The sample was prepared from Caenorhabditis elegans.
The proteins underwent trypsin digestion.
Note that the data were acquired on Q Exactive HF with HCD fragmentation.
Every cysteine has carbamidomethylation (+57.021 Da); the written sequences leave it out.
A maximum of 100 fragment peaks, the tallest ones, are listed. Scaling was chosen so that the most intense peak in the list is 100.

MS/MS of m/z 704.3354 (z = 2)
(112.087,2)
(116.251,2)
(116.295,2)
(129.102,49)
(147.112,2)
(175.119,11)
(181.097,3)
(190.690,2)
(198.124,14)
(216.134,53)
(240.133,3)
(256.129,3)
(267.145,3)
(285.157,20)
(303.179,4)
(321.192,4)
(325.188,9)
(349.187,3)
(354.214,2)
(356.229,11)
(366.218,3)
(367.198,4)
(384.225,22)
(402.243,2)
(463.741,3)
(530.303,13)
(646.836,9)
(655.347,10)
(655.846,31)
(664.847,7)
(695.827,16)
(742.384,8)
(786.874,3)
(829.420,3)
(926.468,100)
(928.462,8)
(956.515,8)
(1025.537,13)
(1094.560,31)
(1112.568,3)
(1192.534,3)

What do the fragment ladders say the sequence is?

Given a precursor m/z of 704.3354 and a charge of 2+, the neutral mass equals 1406.656 Da.

Start at 19.018 (water plus a proton) and follow the y series from the C-terminus:
y1 175.119: +156.101 = R
y2 303.179: +128.060 = Q
y3 402.243: +99.064 = V
y4 530.303: +128.060 = Q
y6 742.384: +212.081 = a mass that would fit D + P
y7 829.420: +87.036 = S
y8 926.468: +97.048 = P
y9 1025.537: +99.069 = V
y10 1192.534: +166.997 = S(+79.97)
The gap from the last y ion to the whole peptide (MH+) is 215.13, which corresponds to a mass that would fit K + S

Combined: (215.13 Da)S[Phospho]VPS(212.081 Da)QVQR. These steps give only the mass of each gap.

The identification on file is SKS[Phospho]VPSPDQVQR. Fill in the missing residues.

- SK: calculated 215.127, observed 215.13
- PD: calculated 212.080, observed 212.081
Peptide mass: 1406.656 Da (calculated).

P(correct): 95%
Other possibilities: S[Phospho]KSVPSPDQVQR: 5%
Matched peaks, assuming the first:
ion	m/z
R-NH3 immonium	112.087
y(1)	175.119
b(2)-H2O	198.124
b(2)	216.134
b(3)-H3PO4	285.157
y(2)	303.179
b(4)-H3PO4	384.225
y(3)	402.243
y(8)^2	463.741
y(4)	530.303
prec-H3PO4^2	655.347
prec-NH3^2	695.827
y(6)	742.384
y(7)	829.420
y(8)	926.468
y(9)	1025.537
y(10)-H3PO4	1094.560
y(10)	1192.534